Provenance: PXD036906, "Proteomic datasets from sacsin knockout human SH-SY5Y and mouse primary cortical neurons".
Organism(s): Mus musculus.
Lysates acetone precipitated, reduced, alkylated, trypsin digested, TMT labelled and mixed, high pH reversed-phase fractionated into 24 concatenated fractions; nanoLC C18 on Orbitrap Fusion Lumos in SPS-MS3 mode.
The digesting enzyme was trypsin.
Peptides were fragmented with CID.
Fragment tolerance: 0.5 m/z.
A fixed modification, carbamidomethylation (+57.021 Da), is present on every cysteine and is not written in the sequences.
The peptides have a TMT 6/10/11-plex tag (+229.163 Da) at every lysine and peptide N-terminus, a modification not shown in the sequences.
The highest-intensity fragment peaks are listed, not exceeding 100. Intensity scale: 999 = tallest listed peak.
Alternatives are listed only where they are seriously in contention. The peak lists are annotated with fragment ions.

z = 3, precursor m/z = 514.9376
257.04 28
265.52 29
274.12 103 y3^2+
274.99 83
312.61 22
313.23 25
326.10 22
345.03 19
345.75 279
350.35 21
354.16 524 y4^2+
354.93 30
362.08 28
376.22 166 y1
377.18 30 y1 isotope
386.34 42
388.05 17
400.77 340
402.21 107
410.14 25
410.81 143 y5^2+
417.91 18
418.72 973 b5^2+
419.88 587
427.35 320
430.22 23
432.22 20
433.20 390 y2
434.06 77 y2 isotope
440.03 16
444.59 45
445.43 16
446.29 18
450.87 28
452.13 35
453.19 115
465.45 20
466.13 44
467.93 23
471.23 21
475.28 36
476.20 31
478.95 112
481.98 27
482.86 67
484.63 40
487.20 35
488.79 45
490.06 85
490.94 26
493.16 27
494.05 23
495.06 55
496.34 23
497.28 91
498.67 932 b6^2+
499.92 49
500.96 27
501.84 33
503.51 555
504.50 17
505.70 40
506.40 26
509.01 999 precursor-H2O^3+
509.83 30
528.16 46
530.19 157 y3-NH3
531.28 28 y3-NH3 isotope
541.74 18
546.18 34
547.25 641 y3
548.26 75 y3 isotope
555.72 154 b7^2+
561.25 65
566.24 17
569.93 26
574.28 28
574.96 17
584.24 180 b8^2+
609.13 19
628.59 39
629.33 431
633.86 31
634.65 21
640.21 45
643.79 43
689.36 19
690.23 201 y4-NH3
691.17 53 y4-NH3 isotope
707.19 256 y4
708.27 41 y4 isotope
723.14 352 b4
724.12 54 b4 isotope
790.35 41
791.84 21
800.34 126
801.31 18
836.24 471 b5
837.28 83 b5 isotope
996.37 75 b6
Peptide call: TDYNLCNGK
Chance of being right: 99%
Close rivals: none close
Monoisotopic mass: 1541.7914 Da
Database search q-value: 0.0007
Protein: Calcium-dependent secretion activator 1 (Cadps, Q80TJ1)
Residues: 962-970
Observed mass: 1541.791 Da
Order taken from the database: T1-N4